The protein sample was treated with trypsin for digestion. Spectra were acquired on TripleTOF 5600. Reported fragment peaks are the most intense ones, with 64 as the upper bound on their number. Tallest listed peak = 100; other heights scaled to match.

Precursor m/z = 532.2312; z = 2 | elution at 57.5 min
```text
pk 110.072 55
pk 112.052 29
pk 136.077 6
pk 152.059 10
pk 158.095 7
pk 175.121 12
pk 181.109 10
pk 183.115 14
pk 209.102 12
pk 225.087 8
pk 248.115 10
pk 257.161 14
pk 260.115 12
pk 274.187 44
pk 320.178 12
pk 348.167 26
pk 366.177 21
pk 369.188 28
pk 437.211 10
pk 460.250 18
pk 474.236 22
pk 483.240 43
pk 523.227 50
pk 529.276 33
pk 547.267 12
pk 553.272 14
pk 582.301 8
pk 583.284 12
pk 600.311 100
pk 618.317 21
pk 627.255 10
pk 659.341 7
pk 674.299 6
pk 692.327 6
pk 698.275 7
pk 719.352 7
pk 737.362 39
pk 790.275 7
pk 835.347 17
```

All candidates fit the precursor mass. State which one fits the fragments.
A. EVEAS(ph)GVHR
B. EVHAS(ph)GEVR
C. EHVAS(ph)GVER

EVHAS(ph)GEVR, listed as B.

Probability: 99%
What each peak is: {"110.072": "Imm-H", "158.095": "y1-17", "175.121": "y1", "181.109": "int HA-28", "209.102": "int HA", "257.161": "y2-17", "274.187": "y2", "348.167": "b3-18", "366.177": "b3", "369.188": "y7-98^2", "437.211": "b4", "460.250": "y4", "483.240": "precursor-98^2", "523.227": "precursor-18^2", "529.276": "y5-98", "600.311": "y6-98", "627.255": "y5", "698.275": "y6", "737.362": "y7-98", "790.275": "b7", "835.347": "y7"}